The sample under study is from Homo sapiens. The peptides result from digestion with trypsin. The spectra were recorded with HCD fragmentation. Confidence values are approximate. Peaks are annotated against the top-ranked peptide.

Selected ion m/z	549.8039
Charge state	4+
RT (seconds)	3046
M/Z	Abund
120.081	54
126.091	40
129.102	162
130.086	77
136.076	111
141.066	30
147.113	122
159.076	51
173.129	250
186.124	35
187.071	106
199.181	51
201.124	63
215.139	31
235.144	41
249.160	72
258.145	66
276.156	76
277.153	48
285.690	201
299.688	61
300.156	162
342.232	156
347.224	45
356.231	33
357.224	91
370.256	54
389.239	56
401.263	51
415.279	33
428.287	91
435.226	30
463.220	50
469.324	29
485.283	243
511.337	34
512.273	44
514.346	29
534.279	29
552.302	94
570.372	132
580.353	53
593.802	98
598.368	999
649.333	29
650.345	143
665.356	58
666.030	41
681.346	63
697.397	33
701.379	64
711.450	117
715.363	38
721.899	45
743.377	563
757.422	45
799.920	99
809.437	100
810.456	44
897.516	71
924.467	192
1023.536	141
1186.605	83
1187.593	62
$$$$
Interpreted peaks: 147.113 y1 +K | 276.156 y2 +E | 389.239 y3 +L | 552.302 y4 +Y | 681.346 y5 +E | 809.437 y6 +K | 924.467 y7 +D | 1023.536 y8 +V | 512.273 y8++ | 1186.605 y9 +Y | 593.802 y9++ | 650.345 y10++ +L | 743.377 y12++ +GE | 799.920 y13++ +L | 666.030 y16+++ +RQL | 201.124 b2 +TV | 357.224 b3 +R | 485.283 b4 +Q | 598.368 b5 +L | 299.688 b5++ | 711.450 b6 +L | 356.231 b6++ | 897.516 b8 +GE | 129.102 y1-H2O | 130.086 y1-NH3 | 258.145 y2-H2O | 580.353 b5-H2O | 347.224 b6-H2O++ | 173.129 a2 | 570.372 a5 | 159.076 internal GE-CO | 187.071 internal GE | 249.160 internal LY-CO | 277.153 internal LY | 300.156 internal LGE | 463.220 internal GELY | 511.337 internal RQLL | 136.076 Y immonium
Candidates:
#1 TVRQLLGELYVDKEYLEK | 0.99
Mods: none | Formula: C100H162N24O31 | Matched intensity: 78% | Bond coverage: 15 of 17 | Measured neutral mass: 2195.186 Da